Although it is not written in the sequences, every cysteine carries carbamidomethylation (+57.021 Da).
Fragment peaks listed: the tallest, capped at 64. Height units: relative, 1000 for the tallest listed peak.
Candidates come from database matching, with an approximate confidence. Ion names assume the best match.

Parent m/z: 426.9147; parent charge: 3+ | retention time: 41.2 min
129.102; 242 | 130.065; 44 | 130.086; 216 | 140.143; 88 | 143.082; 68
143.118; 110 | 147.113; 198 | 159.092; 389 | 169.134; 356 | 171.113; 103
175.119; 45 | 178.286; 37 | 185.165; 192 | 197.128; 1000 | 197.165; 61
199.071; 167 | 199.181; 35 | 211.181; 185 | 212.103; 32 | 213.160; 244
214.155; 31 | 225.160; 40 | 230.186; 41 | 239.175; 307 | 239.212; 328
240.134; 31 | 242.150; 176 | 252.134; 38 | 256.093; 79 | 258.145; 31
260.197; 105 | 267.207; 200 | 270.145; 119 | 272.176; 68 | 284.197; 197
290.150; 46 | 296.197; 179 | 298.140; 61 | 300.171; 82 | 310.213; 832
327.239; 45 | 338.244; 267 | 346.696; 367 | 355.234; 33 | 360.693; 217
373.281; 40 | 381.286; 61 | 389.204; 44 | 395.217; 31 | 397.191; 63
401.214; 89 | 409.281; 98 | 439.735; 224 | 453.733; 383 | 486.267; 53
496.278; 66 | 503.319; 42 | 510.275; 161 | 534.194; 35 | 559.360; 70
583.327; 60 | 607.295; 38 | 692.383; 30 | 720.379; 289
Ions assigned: y1 147.11 | y2 260.20 | y3 373.28 | y4 559.36 | b4 486.27 | b6 720.38 | b6(2+) 360.69 | b7(2+) 453.73 | b8(2+) 510.28 | y1-H2O 129.10 | y1-NH3 130.09 | a6 692.38 | immonium W 159.09
Plausible peptides:
  IDRTPHWLIK 99%
Mods: none
Calculated monoisotopic mass: 1277.7244 Da
Precursor error: -1.7 ppm
Matched intensity: 25%
Backbone bonds with an ion: 5 of 9
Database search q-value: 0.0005
Species: Escherichia coli
Residues whose order the peaks leave open: I1-T4, P5-H6

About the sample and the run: organism=Escherichia coli. The study develops and validates false-discovery-rate estimation for protein-protein interactions identified by crosslinking mass spectrometry in E. coli. In this dataset, complexes affinity-purified from E. coli K12 strains with endogenously SPA-tagged RpoB, NusG or YacL were crosslinked with the photoactivatable crosslinker sulfo-SDA. Crosslinked peptides were separated by size exclusion and acquired per fraction in duplicate injections to map the binding site of YacL on RNA polymerase. Anti-FLAG pulldown with TEV elution; sulfo-SDA crosslinking (50-1000 µM) with UV stimulation at 365 nm; LysC/trypsin digestion; Superdex peptide SEC fractionation; nanoLC on 50 cm EASY-Spray C18; Orbitrap Fusion Lumos DDA with HCD; xiSEARCH. Recorded for this sample: run type: fraction series; strain: K12; material: affinity pull-down eluate from cell lysate; genotype: SPA-tagged rpoB; treatment: anti-FLAG pull-down, bait RpoB; extract: sulfo-SDA crosslinked tryptic peptides, peptide size exclusion fraction; fraction: SEC fraction 11. Proteins were proteolysed with trypsin. Spectra from Orbitrap Fusion Lumos.